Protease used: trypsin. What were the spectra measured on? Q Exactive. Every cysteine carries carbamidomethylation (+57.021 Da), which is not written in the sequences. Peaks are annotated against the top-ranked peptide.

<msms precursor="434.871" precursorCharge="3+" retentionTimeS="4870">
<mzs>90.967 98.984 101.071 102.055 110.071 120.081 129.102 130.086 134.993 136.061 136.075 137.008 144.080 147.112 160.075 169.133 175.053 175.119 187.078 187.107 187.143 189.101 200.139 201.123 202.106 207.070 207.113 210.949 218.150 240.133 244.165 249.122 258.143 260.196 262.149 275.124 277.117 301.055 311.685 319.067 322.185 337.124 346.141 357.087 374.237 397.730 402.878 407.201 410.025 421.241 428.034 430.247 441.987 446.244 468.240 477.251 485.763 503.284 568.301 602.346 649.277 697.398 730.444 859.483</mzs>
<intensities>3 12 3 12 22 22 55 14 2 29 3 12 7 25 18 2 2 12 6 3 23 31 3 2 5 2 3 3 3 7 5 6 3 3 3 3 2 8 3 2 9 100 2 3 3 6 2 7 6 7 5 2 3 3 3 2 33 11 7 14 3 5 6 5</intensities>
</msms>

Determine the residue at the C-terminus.
K (lysine).

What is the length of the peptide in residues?
10 residues.

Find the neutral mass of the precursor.
The m/z less the proton mass (1.00728), all multiplied by 3, is 1301.591 Da.

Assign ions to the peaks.
147.11: y1 +K | 260.20: y2 +L | 374.24: y3 +N | 503.28: y4 +E | 602.35: y5 +V | 730.44: y6 +K | 859.48: y7 +E | 430.25: y7 2+ | 568.30: y9 2+ +FE | 129.10: y1-H2O | 130.09: y1-NH3 | 421.24: y7-H2O 2+ | 485.76: y8-H2O 2+ | 346.14: b3-H3PO4 | 102.06: imm E | 120.08: imm F

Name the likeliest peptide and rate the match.
S[Phospho]FEEKVENLK
Assignment confidence: almost certain
Alternative assignments: -

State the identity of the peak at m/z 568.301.
It is y9 2+ at m/z 568.301: the last 9 residues (FEEKVENLK), charge 2+.